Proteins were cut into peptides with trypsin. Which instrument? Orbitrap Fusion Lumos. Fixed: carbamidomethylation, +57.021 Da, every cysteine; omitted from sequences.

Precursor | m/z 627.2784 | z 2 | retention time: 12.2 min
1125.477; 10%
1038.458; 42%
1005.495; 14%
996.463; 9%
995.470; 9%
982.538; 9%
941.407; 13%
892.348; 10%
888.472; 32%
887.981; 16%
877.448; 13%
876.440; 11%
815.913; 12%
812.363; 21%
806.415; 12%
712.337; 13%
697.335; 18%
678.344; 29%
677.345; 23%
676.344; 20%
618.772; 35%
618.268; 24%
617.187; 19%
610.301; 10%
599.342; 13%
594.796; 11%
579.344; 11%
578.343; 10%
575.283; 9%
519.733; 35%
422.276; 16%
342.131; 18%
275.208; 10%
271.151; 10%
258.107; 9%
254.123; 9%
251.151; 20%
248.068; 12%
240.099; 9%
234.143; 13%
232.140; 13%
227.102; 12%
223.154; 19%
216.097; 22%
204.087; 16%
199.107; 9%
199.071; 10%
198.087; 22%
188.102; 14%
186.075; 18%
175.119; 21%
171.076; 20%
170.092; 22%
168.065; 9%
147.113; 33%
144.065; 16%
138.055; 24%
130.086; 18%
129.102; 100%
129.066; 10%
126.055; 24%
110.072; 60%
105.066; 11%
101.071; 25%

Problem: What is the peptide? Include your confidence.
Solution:
* QSPEDCDFKK, probability 99%

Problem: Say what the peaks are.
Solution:
147.113: y1+
275.208: y2+
422.276: y3+
697.335: y5+
812.363: y6+
941.407: y7+
1038.458: y8+
519.733: y8++
216.097: b2+
129.102: y1-H2O+
130.086: y1-NH3+
198.087: b2-H2O+
199.071: b2-NH3+
101.071: a1+
188.102: a2+
618.268: precursor-H2O++
342.131: int PED
617.187: int PEDCD
618.772: precursor-H2O++ isotope

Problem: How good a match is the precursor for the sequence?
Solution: m/z calculated: 627.2770. Resulting error: +2.3 ppm.

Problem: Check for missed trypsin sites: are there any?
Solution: Total missed: 1 (after K9).

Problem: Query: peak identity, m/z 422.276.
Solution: The ion at m/z 422.276 is y3+, corresponding to the last 3 residues (FKK), charge 1+.

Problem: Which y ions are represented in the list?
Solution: y1, y2, y3, y5, y6, y7 and y8.